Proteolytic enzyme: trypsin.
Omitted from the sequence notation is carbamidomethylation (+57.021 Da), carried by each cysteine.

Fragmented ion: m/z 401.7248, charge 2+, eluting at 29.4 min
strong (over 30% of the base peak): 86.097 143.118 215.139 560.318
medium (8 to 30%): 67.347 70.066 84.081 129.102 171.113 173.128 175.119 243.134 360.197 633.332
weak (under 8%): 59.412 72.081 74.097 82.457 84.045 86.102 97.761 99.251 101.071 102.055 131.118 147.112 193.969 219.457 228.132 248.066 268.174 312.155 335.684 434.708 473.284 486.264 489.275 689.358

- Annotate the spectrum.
  - 84.045: immonium E-H2O
- 86.097: immonium L/I
- 101.071: immonium Q
- 102.055: immonium E
- 143.118: int(IG-CO)
- 171.113: int(IG)
- 175.119: y1
- 215.139: a2
- 243.134: b2
- 312.155: b3-H2O
- 360.197: y3
- 473.284: y4
- 560.318: y5
- 689.358: y6

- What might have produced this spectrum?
  LESIGQR - 0.95

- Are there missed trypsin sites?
  Count: 0.